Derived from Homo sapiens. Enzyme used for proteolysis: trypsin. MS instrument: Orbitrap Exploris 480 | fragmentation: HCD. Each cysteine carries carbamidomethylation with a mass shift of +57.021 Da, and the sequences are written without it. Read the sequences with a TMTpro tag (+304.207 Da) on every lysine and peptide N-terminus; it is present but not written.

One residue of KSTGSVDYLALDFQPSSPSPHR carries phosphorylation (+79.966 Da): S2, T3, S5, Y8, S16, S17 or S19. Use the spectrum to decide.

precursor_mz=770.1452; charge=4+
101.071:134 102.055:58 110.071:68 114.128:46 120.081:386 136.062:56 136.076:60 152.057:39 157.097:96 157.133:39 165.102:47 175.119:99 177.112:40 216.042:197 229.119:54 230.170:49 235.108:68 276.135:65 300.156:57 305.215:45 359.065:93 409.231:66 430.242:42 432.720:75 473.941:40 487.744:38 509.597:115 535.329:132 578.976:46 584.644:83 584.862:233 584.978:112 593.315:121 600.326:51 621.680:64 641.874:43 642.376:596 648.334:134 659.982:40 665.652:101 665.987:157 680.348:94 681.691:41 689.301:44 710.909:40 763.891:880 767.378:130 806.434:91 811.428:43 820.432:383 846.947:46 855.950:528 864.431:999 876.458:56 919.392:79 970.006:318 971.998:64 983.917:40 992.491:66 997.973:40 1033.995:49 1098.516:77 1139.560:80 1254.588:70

The site is Y8, and the peptide is written KSTGSVDY[Phospho]LALDFQPSSPSPHR. Y8, not S5, is consistent with b5(2+) at 535.329, b6(2+) at 584.862 and b7(2+) at 642.376. It is Y8, and not T3, that fits b5(2+) at 535.329, b6(2+) at 584.862 and b7(2+) at 642.376. The site that agrees with b5(2+) at 535.329, b6(2+) at 584.862 and b7(2+) at 642.376 is Y8 and not S2.

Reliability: 99%
Ion assignments:
- y8, 864.431
- b8(2+), 763.891
- b7(2+), 642.376
- b10(2+), 855.950
- immonium F, 120.081
- b9(2+), 820.432
- b12(2+), 970.006
- b6(2+), 584.862
- immonium Y(ph), 216.042
- immonium Q, 101.071
- b5(2+), 535.329
- y7, 767.378
- y5, 593.315
- y1, 175.119
- y6, 680.348
- internal-DY[Phospho], 359.065
- y10, 1139.560
- y8(2+), 432.720
- y11, 1254.588
- immonium H, 110.071
- y3, 409.231
- y9, 992.491
- internal-FQ, 276.135
- immonium Y, 136.076
- internal-ALD, 300.156
- internal-LD, 229.119
- b10-H2O(2+), 846.947
- tag ion, 305.215
- b9-H2O(2+), 811.428
- y9-H2O(2+), 487.744